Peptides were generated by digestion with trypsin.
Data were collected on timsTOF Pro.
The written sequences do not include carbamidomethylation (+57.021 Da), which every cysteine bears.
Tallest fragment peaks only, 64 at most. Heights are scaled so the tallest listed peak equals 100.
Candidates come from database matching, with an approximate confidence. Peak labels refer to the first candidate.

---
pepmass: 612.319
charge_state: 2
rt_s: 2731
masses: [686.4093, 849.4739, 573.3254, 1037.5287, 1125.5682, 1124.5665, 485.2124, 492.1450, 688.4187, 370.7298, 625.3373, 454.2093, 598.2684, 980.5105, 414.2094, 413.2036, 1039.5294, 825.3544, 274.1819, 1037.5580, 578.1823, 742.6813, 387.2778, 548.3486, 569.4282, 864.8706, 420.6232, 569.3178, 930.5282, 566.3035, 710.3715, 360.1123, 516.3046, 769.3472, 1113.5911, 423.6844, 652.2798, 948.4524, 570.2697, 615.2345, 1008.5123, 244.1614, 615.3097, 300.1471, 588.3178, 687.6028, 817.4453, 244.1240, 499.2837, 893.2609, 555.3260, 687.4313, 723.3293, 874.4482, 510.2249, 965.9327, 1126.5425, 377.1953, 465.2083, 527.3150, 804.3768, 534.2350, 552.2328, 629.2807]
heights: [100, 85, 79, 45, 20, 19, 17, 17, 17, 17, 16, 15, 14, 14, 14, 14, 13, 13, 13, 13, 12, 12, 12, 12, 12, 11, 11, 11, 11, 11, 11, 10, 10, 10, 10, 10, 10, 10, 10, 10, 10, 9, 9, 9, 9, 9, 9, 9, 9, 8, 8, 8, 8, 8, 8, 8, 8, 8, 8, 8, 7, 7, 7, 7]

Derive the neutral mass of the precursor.
1222.623 Da. Working: subtract the proton mass 1.00728 from the m/z, then multiply by 2.

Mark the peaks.
y2 274.1819; y3 387.2778; y4 516.3046; y5 573.3254; y6 686.4093; y7 849.4739; y8 980.5105; y9 1037.5580; y10 1124.5665; b3 244.1240; y4-NH3 499.2837; y5-H2O 555.3260; internal GMYL 465.2083; y10 iso1 1125.5682

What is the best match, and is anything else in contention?
* VSGMYLGELVR: 99%